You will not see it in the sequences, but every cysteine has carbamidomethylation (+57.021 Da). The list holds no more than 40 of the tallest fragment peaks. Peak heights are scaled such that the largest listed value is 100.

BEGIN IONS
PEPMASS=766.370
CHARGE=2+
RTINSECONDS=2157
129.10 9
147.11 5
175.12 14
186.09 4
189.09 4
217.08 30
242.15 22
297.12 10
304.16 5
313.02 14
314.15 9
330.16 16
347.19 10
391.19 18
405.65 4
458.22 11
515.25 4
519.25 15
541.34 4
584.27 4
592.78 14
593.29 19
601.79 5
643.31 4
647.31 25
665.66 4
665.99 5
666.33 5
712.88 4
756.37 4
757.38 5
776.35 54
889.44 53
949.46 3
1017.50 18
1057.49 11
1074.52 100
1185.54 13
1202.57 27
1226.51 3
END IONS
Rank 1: TDIQGQIEQQSER
Match probability: 99%
Lower-ranked matches: none
Modifications: none | Organism: Homo sapiens | Order not shown by the fragments: T1-D2
Fragment ions: 175.12 y1, 186.09 int(QG), 189.09 a2, 217.08 b2, 242.15 int(IQ), 304.16 y2, 314.15 int(QGQ), 330.16 b3, 391.19 y3, 458.22 b4, 515.25 b5, 519.25 y4, 592.78 y10-H2O 2+, 593.29 y10-H2O 2+ isotope, 601.79 y10 2+, 647.31 y5, 776.35 y6, 889.44 y7, 1017.50 y8, 1057.49 y9-NH3, 1074.52 y9, 1185.54 y10-NH3, 1202.57 y10

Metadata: Biological source: Homo sapiens. Precursor fragmentation: HCD.